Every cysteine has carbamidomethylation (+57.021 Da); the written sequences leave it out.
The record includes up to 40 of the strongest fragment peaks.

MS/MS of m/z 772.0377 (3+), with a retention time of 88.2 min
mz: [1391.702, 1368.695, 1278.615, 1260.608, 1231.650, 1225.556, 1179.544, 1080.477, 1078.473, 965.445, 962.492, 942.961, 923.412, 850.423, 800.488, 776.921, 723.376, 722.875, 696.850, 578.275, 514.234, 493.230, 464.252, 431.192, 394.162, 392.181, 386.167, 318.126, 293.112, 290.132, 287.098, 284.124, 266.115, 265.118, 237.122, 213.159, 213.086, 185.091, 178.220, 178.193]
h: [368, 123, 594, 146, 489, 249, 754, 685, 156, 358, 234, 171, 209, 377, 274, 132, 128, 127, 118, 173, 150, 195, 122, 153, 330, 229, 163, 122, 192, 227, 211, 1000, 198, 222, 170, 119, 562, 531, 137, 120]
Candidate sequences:
- DPAFTYEVIVVDDGSKDQTSK (confidence 99%)
Modified residues: none; Elemental formula: C101H156N24O38; Calculated mass: 2313.1012 Da; Precursor error: -4.3 ppm; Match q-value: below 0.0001; Species: Homo sapiens
Explained peaks: 185.091 -> a2 | 213.086 -> b2 | 213.159 -> int(VI) | 237.122 -> int(TY-28) | 265.118 -> int(TY) | 266.115 -> b3-18 | 284.124 -> b3 | 293.112 -> int(YE) | 392.181 -> int(YEV) | 394.162 -> int(TYE) | 431.192 -> b4 | 493.230 -> int(TYEV) | 578.275 -> y5 | 850.423 -> y8 | 923.412 -> b8 | 965.445 -> y9 | 1080.477 -> y10 | 1179.544 -> y11 | 1260.608 -> y12-18 | 1278.615 -> y12 | 1391.702 -> y13

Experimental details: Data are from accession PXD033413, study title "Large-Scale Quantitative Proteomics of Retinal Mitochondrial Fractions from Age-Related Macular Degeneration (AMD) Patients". Sample from Homo sapiens. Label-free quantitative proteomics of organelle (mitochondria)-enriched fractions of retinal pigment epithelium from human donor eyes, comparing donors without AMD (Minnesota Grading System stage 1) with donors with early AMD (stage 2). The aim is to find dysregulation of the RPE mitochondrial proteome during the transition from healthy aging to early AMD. Sample conditions: material: retinal pigment epithelium, organelle-enriched fraction; clinical group: no AMD (Minnesota Grading System stage 1). Cleaved with trypsin. What were the spectra measured on? Orbitrap Fusion Lumos.